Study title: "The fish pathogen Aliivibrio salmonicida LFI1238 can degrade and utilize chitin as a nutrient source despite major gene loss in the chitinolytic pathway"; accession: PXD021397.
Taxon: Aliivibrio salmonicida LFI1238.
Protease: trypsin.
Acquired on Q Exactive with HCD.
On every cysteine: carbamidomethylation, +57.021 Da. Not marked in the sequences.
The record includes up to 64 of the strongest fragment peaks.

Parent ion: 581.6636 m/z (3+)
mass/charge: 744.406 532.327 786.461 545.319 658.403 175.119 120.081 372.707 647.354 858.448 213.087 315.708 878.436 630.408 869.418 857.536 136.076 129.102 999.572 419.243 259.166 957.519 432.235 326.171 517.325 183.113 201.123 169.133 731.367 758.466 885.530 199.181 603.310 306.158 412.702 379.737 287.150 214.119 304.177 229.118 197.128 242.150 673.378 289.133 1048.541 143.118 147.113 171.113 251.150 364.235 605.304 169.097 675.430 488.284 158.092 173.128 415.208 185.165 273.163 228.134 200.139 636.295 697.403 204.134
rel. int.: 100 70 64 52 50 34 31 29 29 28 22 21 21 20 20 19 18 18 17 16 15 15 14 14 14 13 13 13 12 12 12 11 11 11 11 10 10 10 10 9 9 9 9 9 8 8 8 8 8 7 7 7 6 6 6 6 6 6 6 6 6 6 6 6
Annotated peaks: 744.406 [y6], 532.327 [y4], 786.461 [b6], 545.319 [b4], 658.403 [b5], 175.119 [y1], 120.081 [immonium F], 372.707 [y6 2+], 647.354 [y5], 858.448 [y7], 213.087 [internal-PD], 630.408 [a5], 857.536 [a7], 999.572 [b8], 419.243 [y3], 957.519 [y8], 432.235 [b3], 326.171 [internal-PDI], 517.325 [a4], 201.123 [internal-DI-CO], 758.466 [a6], 885.530 [b7], 306.158 [y2], 287.150 [b2-NH3], 214.119 [internal-VN], 304.177 [b2], 229.118 [internal-DI], 242.150 [internal-QL], 289.133 [y2-NH3], 158.092 [y1-NH3], 415.208 [b3-NH3], 273.163 [b4 2+], 228.134 [internal-QV], 200.139 [internal-QV-CO]
Best match: FRQLIQVNPDILMR (confidence 0.99)
Mods: none
Error: +1.6 ppm
Intensity explained: 71%
Cleavages seen: 12 of 13
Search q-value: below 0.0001
Measured neutral mass: 1741.969 Da
Residues the ladder does not order: F1-R2